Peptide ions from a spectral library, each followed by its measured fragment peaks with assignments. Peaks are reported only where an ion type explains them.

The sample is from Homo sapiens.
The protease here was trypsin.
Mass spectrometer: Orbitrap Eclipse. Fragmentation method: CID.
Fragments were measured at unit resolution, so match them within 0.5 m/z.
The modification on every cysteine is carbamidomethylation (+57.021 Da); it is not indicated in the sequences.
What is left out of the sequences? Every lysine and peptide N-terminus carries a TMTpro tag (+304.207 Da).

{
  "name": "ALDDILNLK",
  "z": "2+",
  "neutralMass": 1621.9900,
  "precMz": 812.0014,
  "peakList": [[376.27, 1410, "b1"], [434.47, 698, "y1-NH3"], [451.34, 5747, "y1"], [489.39, 740, "b2"], [564.47, 1509, "y2"], [604.39, 3459, "b3"], [678.62, 3245, "y3"], [719.42, 10000, "b4"], [720.43, 919, "b4 isotope"], [791.55, 5308, "y4"], [792.49, 1460, "y4 isotope"], [803.28, 2267, "precursor-H2O++"], [832.51, 3020, "b5"], [904.64, 5376, "y5"], [945.63, 3906, "b6"], [1019.68, 4312, "y6"], [1059.67, 3325, "b7"], [1060.47, 1125, "b7 isotope"], [1134.68, 1530, "y7"], [1154.72, 732, "b8-H2O"], [1172.73, 3306, "b8"], [1247.89, 1425, "y8"]]
}
Assignment confidence: 99%